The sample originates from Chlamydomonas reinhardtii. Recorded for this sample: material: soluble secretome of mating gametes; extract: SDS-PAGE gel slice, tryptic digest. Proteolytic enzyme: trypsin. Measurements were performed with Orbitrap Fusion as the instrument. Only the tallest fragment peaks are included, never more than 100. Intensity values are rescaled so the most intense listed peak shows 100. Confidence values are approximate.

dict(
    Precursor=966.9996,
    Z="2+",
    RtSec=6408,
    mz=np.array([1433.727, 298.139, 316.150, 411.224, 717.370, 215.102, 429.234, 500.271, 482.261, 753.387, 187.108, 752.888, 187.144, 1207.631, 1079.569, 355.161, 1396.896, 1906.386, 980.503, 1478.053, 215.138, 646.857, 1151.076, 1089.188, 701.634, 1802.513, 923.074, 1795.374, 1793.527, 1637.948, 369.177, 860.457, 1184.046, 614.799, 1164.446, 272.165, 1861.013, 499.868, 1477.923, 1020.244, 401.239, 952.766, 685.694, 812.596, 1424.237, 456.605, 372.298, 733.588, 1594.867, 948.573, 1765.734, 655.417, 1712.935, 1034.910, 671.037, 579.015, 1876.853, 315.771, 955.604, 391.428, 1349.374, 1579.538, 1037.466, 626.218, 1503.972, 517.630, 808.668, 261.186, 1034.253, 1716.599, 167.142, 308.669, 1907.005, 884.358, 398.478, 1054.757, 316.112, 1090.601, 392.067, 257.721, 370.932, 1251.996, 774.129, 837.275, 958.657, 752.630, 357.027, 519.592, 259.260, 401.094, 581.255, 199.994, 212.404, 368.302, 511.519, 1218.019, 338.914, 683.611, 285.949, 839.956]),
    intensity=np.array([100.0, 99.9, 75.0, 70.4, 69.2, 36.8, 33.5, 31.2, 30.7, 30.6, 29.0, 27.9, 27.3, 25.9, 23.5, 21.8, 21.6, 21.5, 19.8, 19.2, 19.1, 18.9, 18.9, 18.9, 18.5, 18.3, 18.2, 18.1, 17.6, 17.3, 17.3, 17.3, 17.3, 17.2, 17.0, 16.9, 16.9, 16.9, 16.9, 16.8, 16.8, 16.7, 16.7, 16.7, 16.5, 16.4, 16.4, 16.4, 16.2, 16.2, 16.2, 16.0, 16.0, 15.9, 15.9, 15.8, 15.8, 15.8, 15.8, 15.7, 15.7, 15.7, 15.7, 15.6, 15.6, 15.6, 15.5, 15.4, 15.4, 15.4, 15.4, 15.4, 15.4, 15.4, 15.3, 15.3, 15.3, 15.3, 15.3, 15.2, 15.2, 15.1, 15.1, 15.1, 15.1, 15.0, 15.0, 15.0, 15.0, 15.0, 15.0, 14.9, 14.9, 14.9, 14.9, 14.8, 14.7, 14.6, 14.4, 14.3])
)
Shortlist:
1) DVTIAPEQVTYIVEEAR - 90%
PTMs: none | Precursor error: +0.3 ppm | Matched intensity: 35% | Observed mass: 1931.985 Da
Fragment annotation:
187.11  a2+
215.10  b2+
298.14  b3-H2O+
316.15  b3+
355.16  internal PEQ
401.24  a4+
411.22  b4-H2O+
429.23  b4+
482.26  b5-H2O+
500.27  b5+
717.37  y12++
752.89  y13++
753.39  y13++ iso1
980.50  y8+
1079.57  y9+
1207.63  y10+
1433.73  y12+